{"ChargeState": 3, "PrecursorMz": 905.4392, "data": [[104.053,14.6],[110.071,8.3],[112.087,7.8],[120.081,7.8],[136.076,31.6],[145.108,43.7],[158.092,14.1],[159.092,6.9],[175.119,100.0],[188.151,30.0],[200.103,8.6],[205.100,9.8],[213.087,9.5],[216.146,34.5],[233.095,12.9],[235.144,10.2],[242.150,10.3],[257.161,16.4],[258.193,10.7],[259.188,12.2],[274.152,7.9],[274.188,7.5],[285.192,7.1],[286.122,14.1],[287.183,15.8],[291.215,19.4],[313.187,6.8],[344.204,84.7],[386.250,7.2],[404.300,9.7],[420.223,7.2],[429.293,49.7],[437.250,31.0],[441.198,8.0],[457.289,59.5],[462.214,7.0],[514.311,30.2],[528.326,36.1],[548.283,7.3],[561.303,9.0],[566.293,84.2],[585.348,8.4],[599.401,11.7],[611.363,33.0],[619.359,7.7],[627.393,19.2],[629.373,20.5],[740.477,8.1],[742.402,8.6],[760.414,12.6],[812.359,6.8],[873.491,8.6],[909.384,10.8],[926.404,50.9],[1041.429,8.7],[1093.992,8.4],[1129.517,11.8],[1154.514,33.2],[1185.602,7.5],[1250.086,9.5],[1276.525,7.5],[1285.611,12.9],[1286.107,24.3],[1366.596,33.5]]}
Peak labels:
y1 +R 175.119
y2 +V 274.188
y3 +Y 437.250
y4 +E 566.293
y6 +MD 812.359
y7 +N 926.404
y8 +D 1041.429
y9 +I 1154.514
y11 +PD 1366.596
y18²⁺ 1093.992
y19²⁺ +A 1129.517
y22²⁺ +AGL 1250.086
b1 +[+144.1021]-A 216.146
b2 +A 287.183
b3 +G 344.204
b4 +L 457.289
b5 +A 528.326
b6 +T 629.373
b7 +M 760.414
b8 +I 873.491
y1-NH3 158.092
y2-NH3 257.161
y3-NH3 420.223
y4-H2O 548.283
y7-NH3 909.384
b6-H2O 611.363
b7-H2O 742.402
a1 188.151
a2 259.188
a4 429.293
int TM-CO 205.100
int PD 213.087
int TM 233.095
int AGL 242.150
int AGLA 313.187
int PDID 441.198
immonium M 104.053
immonium R-NH3 112.087
immonium Y 136.076
whole tag 145.108
Rank 1: [+144.1021]-AAGLATMISTMRPDIDNMDEYVR 99%
Theoretical neutral mass: 2713.2995 Da | Precursor error: -1.4 ppm | Share of listed intensity explained: 79% | Cleavages seen: 17 of 22 | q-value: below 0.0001 | From protein: Splicing factor 3B subunit 1 (Sf3b1, Q99NB9) | Location: 603-625 | Species: Mus musculus | Order taken from the database: S9-R12, P13-D14, M18-D19

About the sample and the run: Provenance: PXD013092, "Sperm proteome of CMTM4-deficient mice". Organism: Mus musculus. Sample details: material: sperm; itraq mix: Cmtm4 knockout and wild type. The peptides come from proteins digested with trypsin. What were the spectra measured on? Q Exactive.